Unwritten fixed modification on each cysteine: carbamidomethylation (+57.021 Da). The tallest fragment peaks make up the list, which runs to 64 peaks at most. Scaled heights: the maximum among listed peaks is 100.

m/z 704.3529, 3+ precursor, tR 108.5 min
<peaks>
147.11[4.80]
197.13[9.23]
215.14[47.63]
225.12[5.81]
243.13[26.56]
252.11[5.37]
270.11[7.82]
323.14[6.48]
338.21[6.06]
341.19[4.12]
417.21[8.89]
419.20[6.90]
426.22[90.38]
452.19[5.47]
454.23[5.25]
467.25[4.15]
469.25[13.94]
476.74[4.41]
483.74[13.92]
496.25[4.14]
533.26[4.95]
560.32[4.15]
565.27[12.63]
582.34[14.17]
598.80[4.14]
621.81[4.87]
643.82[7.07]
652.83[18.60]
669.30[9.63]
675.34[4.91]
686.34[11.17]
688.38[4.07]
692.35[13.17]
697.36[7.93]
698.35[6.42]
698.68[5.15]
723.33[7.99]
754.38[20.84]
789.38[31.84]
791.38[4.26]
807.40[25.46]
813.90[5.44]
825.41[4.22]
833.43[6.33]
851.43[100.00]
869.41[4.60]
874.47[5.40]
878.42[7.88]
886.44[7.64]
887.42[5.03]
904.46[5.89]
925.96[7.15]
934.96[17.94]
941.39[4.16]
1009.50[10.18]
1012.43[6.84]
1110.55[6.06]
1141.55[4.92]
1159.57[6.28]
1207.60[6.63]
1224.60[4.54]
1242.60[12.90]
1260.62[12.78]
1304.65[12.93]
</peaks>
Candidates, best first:
1) EILEAHNPPTGTPGDLGAGHK [99%]
Modified residues: none | Formula: C91H143N27O31 | Calculated mass: 2110.0443 Da | Matched intensity: 80% | Backbone bonds with an ion: 14 of 20 | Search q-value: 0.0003 | Residues the ladder does not order: E1-I2, A5-N7, D15-L16, G17-A18, G19-H20
Fragment matches: {"851.43": "y9", "426.22": "y9++", "215.14": "a2", "789.38": "b7-H2O", "243.13": "b2", "807.40": "b7", "754.38": "y8", "652.83": "y14++", "934.96": "y19++", "469.25": "y5", "1304.65": "y14", "1242.60": "b12-H2O", "1260.62": "b12", "1009.50": "y11", "417.21": "y9-H2O++", "697.36": "y7", "878.42": "y18++", "270.11": "internal PGD", "886.44": "b8-H2O", "925.96": "y19-H2O++", "643.82": "y14-H2O++", "1207.60": "y13", "323.14": "internal AHN", "698.35": "prec-H2O+++", "833.43": "y9-H2O", "1159.57": "b11", "1110.55": "y12", "338.21": "b3-H2O", "225.12": "b2-H2O", "452.19": "internal EAHN", "813.90": "y17++", "252.11": "internal HN", "454.23": "internal PPTGT", "698.68": "prec-NH3+++", "887.42": "b8-NH3", "1141.55": "b11-H2O", "675.34": "b6-H2O", "621.81": "b12-H2O++", "147.11": "y1", "869.41": "y18-H2O++", "476.74": "y10++", "467.25": "b4-H2O", "496.25": "y11-H2O++", "341.19": "y3"}

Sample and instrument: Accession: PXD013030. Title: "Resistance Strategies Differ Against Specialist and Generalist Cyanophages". Experimental condition: organism: Synechococcus; treatment: cyanophage infection. Enzyme: trypsin. Acquisition: HCD on Q Exactive.